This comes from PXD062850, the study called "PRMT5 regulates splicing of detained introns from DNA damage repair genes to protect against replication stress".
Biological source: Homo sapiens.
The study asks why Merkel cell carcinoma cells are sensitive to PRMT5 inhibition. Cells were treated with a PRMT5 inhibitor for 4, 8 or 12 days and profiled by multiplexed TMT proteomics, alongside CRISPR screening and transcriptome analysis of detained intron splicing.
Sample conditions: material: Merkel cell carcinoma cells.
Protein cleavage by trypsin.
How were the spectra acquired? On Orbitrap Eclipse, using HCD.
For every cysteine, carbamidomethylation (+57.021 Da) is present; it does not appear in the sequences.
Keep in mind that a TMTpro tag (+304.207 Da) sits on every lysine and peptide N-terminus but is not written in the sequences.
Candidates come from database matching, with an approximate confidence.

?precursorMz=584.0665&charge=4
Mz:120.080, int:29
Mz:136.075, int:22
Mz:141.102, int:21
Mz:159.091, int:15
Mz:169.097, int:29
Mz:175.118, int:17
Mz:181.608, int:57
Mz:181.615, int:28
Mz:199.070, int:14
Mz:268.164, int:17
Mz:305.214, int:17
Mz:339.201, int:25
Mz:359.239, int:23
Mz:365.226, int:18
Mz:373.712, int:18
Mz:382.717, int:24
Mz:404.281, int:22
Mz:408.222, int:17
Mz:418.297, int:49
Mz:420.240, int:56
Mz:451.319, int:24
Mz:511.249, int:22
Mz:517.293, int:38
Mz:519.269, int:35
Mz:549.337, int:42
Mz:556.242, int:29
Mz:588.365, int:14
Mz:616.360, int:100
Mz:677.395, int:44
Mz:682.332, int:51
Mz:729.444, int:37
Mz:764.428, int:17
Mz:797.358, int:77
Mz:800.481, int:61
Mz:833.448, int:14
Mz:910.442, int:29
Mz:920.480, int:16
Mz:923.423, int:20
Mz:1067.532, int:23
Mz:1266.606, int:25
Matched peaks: 175.118 y1 +R, 359.239 y3 +LA, 519.269 y4 +C, 682.332 y5 +Y, 797.358 y6 +D, 910.442 y7 +L, 1266.606 y11, 420.240 b1 +D, 517.293 b2 +P, 616.360 b3 +V, 729.444 b4 +L, 800.481 b5 +A, 588.365 a3, 141.102 int AP-CO, 169.097 int AP, 268.164 int PAV, 339.201 int APAV, 511.249 int PAVGAD, 549.337 int PVLAPA, 136.075 Imm-Y, 305.214 intact tag
Proposed sequence: DPVLAPAVGADLLDYCLAR
ID confidence: very high, 99%
Formula: C98[13C]7H170N24[15N]2O31S | Calculated monoisotopic mass: 2332.2422 Da | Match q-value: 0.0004 | Protein match: Nucleolar pre-ribosomal-associated protein 1 (URB1, O60287) | Location: 1207-1225 | Species: Homo sapiens | Precursor neutral mass: 2332.237 Da